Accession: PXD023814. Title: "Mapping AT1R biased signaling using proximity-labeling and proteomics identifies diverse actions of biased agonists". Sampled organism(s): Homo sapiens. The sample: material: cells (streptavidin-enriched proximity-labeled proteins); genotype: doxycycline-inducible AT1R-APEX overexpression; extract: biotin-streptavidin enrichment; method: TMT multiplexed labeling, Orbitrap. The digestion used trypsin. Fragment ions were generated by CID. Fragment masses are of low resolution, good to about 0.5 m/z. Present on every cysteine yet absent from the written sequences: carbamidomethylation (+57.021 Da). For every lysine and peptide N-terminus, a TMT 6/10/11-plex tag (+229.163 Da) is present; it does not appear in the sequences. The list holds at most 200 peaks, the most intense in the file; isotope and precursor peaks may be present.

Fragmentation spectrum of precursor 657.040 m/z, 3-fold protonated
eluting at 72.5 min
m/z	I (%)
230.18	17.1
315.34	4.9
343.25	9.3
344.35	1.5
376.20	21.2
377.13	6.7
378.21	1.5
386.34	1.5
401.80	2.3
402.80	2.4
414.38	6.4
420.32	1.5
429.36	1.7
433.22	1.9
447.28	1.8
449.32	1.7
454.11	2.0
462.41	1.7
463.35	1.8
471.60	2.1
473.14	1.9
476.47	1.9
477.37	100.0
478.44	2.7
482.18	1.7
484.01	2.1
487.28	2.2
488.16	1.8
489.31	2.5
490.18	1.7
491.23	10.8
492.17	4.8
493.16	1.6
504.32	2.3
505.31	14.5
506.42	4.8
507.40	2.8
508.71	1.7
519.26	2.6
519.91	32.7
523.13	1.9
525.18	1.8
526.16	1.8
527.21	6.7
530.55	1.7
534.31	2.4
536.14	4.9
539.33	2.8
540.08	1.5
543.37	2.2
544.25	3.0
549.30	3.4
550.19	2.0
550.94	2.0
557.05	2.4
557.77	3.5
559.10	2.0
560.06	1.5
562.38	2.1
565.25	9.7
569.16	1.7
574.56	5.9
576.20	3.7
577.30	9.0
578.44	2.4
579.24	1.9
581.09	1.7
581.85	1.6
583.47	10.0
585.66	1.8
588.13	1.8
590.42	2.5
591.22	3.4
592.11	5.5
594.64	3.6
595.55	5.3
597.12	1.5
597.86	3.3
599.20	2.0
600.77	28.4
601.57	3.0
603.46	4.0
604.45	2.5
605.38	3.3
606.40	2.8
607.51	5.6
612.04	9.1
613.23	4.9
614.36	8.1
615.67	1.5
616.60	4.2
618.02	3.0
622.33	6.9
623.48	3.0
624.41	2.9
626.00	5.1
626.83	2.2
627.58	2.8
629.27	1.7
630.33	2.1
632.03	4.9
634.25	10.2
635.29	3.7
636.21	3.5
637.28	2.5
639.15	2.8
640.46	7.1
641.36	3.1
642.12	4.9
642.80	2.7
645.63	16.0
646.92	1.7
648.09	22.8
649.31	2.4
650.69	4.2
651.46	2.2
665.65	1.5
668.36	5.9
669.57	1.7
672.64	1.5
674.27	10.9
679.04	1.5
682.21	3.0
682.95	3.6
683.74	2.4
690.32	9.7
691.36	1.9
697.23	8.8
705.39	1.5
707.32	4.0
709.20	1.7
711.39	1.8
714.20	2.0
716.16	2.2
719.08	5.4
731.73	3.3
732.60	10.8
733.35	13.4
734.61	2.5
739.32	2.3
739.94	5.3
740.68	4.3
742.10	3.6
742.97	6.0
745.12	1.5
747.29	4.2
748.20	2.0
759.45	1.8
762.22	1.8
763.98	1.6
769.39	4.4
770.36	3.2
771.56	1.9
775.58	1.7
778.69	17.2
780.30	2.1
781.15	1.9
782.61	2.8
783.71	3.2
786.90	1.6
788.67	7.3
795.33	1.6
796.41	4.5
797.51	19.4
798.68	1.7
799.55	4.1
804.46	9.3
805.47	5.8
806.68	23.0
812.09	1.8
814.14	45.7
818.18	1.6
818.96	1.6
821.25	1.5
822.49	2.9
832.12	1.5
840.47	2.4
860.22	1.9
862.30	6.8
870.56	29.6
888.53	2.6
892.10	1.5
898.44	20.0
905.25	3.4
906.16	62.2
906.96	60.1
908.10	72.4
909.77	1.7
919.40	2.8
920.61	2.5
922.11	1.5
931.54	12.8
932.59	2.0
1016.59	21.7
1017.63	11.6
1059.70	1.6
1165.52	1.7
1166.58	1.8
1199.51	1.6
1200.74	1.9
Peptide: unidentified
Measured neutral mass: 1968.098 Da